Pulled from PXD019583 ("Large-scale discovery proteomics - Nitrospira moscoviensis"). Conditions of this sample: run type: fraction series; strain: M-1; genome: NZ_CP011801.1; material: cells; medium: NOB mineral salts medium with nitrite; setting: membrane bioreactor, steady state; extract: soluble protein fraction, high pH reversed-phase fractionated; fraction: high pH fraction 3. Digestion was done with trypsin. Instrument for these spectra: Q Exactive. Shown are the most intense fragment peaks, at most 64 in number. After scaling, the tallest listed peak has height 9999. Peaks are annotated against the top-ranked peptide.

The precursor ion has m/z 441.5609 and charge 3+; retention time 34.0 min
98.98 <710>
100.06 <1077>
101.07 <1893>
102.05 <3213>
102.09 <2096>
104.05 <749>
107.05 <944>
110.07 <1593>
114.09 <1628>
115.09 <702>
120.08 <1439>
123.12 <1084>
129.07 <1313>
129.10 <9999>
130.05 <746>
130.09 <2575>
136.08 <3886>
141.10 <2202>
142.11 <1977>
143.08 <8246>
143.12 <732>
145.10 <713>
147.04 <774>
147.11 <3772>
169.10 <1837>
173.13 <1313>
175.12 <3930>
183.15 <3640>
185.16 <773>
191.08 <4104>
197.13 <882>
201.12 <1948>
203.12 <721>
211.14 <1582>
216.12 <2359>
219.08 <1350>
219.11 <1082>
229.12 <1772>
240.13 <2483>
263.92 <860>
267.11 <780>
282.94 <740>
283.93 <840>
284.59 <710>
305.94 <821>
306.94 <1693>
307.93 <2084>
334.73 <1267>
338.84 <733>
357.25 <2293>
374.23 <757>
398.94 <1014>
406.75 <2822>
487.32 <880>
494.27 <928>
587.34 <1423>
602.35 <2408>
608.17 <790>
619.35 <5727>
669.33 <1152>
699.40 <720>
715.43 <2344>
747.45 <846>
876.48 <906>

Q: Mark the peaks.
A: y1 175.12; y5 619.35; y6 747.45; y6++ 374.23; b2 219.08; y8-H2O++ 494.27; a2 191.08; imm E 102.05; imm M 104.05; imm F 120.08

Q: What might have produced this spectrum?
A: SMVEEKPTFVR, 98%

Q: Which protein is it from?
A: histidine kinase (NITMOv2_0155, A0A0K2G6N8), residues 121 to 131.